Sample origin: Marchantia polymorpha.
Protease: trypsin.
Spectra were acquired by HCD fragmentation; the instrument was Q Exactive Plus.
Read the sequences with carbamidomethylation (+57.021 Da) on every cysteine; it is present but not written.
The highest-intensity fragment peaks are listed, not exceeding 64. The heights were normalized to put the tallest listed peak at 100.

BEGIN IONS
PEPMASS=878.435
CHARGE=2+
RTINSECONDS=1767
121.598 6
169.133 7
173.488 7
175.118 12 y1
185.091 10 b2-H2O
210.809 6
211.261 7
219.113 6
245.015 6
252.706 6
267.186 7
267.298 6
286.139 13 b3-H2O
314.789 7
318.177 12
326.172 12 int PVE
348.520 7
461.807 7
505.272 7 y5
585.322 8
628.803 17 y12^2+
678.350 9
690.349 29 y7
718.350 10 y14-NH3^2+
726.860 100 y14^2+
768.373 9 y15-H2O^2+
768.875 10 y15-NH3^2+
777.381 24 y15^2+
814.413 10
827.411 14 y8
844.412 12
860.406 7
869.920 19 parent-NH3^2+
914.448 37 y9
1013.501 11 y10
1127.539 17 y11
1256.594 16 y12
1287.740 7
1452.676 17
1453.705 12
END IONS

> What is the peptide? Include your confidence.
1. TTTPVENVSHGQGSSVR - very high

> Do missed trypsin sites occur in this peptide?
No, none.

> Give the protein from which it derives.
SWI/SNF complex subunit SWI3D (AXG93_3986s1110, A0A176VTG7), residues 176 to 192.

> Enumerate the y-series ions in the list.
y1, y5, y7, y8, y9, y10, y11, y12, y14 and y15.